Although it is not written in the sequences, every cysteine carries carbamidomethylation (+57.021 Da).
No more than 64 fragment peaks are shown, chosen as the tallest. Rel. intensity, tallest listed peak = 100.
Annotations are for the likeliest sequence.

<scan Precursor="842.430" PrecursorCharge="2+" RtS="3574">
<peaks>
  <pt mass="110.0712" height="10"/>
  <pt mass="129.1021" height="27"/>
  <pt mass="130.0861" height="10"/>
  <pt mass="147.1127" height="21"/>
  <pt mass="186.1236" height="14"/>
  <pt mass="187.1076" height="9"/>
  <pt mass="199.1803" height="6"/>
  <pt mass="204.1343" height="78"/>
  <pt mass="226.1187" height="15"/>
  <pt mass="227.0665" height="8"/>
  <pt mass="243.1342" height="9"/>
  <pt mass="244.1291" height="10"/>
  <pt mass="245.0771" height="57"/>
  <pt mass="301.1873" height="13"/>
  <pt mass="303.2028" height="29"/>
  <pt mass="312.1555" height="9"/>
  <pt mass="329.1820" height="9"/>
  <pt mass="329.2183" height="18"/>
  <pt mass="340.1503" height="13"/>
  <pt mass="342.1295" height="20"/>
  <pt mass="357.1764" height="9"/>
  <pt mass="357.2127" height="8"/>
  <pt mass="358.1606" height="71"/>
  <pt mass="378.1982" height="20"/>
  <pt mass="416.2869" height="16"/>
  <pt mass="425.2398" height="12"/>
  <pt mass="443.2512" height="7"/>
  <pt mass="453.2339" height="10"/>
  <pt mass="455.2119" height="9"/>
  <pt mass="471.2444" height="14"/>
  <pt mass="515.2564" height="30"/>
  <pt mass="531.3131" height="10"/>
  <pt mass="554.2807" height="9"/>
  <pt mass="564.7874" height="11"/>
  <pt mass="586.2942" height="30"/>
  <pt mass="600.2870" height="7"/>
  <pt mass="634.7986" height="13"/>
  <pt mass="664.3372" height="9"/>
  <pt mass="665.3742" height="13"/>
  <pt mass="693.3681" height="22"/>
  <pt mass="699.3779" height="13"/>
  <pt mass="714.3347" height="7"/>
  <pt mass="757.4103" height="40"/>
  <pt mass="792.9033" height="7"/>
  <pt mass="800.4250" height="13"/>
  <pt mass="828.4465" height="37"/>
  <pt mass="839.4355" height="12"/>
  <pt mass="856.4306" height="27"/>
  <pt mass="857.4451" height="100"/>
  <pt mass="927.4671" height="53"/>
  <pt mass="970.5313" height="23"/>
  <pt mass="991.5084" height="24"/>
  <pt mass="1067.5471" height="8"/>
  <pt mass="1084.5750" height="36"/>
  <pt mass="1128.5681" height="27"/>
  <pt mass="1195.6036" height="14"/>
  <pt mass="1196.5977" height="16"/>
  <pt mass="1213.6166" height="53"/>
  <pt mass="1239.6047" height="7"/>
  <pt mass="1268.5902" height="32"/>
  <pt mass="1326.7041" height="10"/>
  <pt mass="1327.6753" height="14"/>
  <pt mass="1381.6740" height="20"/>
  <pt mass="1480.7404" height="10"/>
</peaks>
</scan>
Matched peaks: 147.1127 y1 +K, 378.1982 y4 +SGS, 515.2564 y5 +H, 586.2942 y6 +A, 699.3779 y7 +I, 800.4250 y8 +T, 857.4451 y9 +G, 970.5313 y10 +I, 1084.5750 y11 +N, 1213.6166 y12 +E, 1326.7041 y13 +I, 245.0771 b2 +ED, 358.1606 b3 +L, 471.2444 b4 +I, 600.2870 b5 +E, 714.3347 b6 +N, 129.1021 y1-H2O, 130.0861 y1-NH3, 839.4355 y9-H2O, 1067.5471 y11-NH3, 1195.6036 y12-H2O, 1196.5977 y12-NH3, 227.0665 b2-H2O, 340.1503 b3-H2O, 453.2339 b4-H2O, 443.2512 a4, 243.1342 internal IE, 357.1764 internal IEN, 110.0712 immonium H
Best candidate: EDLIENIGTIAHSGSK - 0.95
Mods: none
Monoisotopic mass: 1682.8475 Da
Intensity explained: 50%
Bonds covered: 12 of 15
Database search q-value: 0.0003
Neutral mass: 1682.845 Da
Stretches of unproven order: E1-D2, S13-S15

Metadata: The protease here was trypsin. MS2 spectra: HCD, acquired on Orbitrap Exploris 480.